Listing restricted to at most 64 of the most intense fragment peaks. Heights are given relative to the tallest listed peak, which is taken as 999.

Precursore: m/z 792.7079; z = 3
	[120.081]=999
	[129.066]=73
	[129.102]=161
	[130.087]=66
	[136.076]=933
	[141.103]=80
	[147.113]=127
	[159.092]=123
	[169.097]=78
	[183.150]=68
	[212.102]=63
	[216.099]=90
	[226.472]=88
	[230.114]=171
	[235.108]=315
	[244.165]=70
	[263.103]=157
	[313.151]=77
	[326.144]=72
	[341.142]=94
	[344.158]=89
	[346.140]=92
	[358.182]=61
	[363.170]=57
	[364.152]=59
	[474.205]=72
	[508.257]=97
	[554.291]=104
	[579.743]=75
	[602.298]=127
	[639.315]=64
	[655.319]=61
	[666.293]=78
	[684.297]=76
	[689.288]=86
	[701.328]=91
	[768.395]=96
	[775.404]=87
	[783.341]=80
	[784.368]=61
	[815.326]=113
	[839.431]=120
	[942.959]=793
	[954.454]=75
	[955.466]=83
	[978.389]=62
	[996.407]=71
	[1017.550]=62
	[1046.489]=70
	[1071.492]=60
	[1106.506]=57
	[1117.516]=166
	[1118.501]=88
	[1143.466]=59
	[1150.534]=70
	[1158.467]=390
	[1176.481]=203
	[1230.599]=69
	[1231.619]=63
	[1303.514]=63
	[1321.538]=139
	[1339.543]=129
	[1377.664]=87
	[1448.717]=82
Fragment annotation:
y1 +K: 147.113
y6: 768.395
y7 +A: 839.431
y8 +D: 954.454
y9 +Y: 1117.516
y10 +I: 1230.599
y11 +F: 1377.664
y12 +A: 1448.717
y17++: 942.959
b2 +DF: 263.103
b3 +T: 364.152
y1-H2O: 129.102
y1-NH3: 130.087
b3-H2O: 346.140
b4-H2O: 474.205
b8-NH3: 783.341
b20-H2O++: 1106.506
a2: 235.108
int. PGG: 212.102
int. TQ: 230.114
imm F: 120.081
imm Y: 136.076
y8 M+1: 955.466
Proposed peptide: DFTQPGGPQAFIYDASENYKK
Certainty: 99%
PTMs: none
Molecular formula: C108H154N26O35
Calculated mass: 2375.1070 Da
Precursor error: -2.2 ppm
Matched intensity: 57%
Bond coverage: 11 of 20
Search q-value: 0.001
Neutral mass: 2375.102 Da

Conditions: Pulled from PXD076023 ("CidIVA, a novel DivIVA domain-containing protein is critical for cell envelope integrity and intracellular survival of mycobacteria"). Experimental condition: organism: Mycobacterium smegmatis; material: cell lysate immunoprecipitate; treatment: anti-FLAG pull-down; time: 12 h growth. The peptides come from proteins digested with trypsin. Fragmentation: HCD; instrument: orbitrap.